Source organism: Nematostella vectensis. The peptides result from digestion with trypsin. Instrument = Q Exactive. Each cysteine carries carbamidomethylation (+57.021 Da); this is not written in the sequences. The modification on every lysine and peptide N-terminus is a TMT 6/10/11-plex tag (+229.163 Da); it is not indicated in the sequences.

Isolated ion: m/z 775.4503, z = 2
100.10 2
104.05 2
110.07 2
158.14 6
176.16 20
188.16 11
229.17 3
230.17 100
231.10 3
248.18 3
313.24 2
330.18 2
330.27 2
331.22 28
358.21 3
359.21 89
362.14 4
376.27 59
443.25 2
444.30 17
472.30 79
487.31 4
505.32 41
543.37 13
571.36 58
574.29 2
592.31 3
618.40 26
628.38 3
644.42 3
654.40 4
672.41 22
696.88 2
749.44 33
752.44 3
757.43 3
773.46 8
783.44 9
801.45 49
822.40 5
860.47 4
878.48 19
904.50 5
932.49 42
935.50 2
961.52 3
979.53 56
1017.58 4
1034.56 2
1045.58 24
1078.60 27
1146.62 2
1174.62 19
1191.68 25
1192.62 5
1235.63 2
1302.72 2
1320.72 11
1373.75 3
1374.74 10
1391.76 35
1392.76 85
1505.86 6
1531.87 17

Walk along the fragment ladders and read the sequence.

The neutral mass calculated from the precursor m/z 775.4503 and charge 2+ is 1548.886 Da.

Start at 19.018 (water plus a proton) and follow the y series from the C-terminus:
y1 376.27: +357.25 = K(+229.16)
y2 505.32: +129.05 = E
y3 618.40: +113.08 = L/I
y4 749.44: +131.04 = M
y5 878.48: +129.04 = E
y6 979.53: +101.05 = T
y7 1078.60: +99.07 = V
y8 1191.68: +113.08 = L/I
Last y ion to whole peptide (MH+): 358.21 = E with the terminal +229.16

Reading the b ions from the N-terminus, with a proton (1.007) as the start:
b1 359.21: +358.20 = E with the terminal +229.16
b2 472.30: +113.09 = L/I
b3 571.36: +99.06 = V
b4 672.41: +101.05 = T
b5 801.45: +129.04 = E
b6 932.49: +131.04 = M
b7 1045.58: +113.09 = L/I
b8 1174.62: +129.04 = E
MH+ minus water minus the last b ion: 357.26 = K(+229.16)

It matches ELVTEMIEK, which is 1548.884 Da by calculation. The ladders do not distinguish L from I.

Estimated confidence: near certain, 99%
Ion assignments:
376.27,y1 +K
505.32,y2 +E
618.40,y3 +I
749.44,y4 +M
878.48,y5 +E
979.53,y6 +T
1078.60,y7 +V
1191.68,y8 +L
359.21,b1 +E
472.30,b2 +L
571.36,b3 +V
672.41,b4 +T
801.45,b5 +E
932.49,b6 +M
1045.58,b7 +I
1174.62,b8 +E
487.31,y2-H2O
860.47,y5-H2O
961.52,y6-H2O
654.40,b4-H2O
783.44,b5-H2O
331.22,a1
444.30,a2
543.37,a3
644.42,a4
773.46,a5
904.50,a6
1017.58,a7
1146.62,a8
231.10,internal TE
362.14,internal TEM
443.25,internal LVTE
104.05,Imm-M
230.17,intact tag